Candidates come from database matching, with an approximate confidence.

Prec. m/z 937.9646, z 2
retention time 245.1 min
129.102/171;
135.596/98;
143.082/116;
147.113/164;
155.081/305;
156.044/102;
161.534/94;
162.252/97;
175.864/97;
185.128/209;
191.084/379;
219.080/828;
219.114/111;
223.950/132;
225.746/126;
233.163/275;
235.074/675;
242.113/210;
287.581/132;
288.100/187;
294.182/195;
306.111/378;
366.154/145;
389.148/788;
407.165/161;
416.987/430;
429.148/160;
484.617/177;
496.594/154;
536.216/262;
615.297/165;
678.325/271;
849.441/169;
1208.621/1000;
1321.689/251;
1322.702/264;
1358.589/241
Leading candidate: MSSTFIGNSTAIQ(deam)ELFK - 50%; else MSSTFIGN(deam)STAIQELFK - 40%
Too few site-determining ions to place the modification firmly.
From protein: Tubulin beta-3 chain (TUBB3, Q13509)
Position in protein: 363-379
Fragment annotation under the best match:
129.102 y1-H2O
147.113 y1
185.128 AI internal
191.084 a2
219.080 b2
288.100 b3-H2O
294.182 y2
306.111 b3
389.148 b4-H2O
407.165 b4
536.216 b5-H2O
1208.621 y11
1321.689 y12
1322.702 y12 13C

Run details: Sample: Homo sapiens. Peptides were generated by digestion with trypsin. Fragmentation technique: HCD.